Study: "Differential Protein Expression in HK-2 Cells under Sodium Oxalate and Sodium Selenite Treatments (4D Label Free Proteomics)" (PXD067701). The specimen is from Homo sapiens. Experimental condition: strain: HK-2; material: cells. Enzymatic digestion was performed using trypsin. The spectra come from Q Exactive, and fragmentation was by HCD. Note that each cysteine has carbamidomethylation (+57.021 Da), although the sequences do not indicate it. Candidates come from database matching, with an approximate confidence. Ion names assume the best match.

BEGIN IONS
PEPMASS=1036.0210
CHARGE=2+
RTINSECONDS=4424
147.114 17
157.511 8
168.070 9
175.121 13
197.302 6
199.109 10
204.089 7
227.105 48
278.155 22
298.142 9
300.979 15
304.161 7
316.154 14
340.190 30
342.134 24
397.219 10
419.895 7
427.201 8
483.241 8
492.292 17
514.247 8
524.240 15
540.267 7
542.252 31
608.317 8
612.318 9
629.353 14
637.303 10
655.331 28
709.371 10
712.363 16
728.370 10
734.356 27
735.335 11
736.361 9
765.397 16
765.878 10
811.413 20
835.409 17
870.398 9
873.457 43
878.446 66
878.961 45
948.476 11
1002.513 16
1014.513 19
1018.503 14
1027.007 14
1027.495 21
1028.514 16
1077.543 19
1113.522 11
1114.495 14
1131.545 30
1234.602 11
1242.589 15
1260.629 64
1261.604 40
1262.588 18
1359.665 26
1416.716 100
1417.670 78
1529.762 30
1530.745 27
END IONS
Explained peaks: 147.114 is y_1; 278.155 is y_2; 298.142 is b_3-H2O; 316.154 is b_3; 340.190 is int PEL; 342.134 is int DPE; 483.241 is int PFHT; 492.292 is y_4; 524.240 is b_5-H2O; 542.252 is b_5; 612.318 is y_5-NH3; 629.353 is y_5; 655.331 is b_6; 712.363 is b_7; 765.397 is y_13++; 811.413 is b_8; 873.457 is y_7; 878.446 is y_15++; 1002.513 is y_8; 1027.007 is prec-H2O++; 1027.495 is prec-NH3++; 1113.522 is y_9-H2O; 1131.545 is y_9; 1242.589 is y_10-H2O; 1359.665 is y_11; 1416.716 is y_12; 1529.762 is y_13
Call: LSDPELGVEEEPFHTIMK
Confidence: very strong
PTMs: none
Calculated mass: 2069.9980 Da
Mass error: +14.2 ppm
Explained intensity: 50%
Cleavages seen: 12 of 17
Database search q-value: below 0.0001
Protein: Condensin complex subunit 1 (NCAPD2, Q15021)
Protein positions: 1174-1191
Protein's organism: Homo sapiens
Precursor neutral mass: 2070.027 Da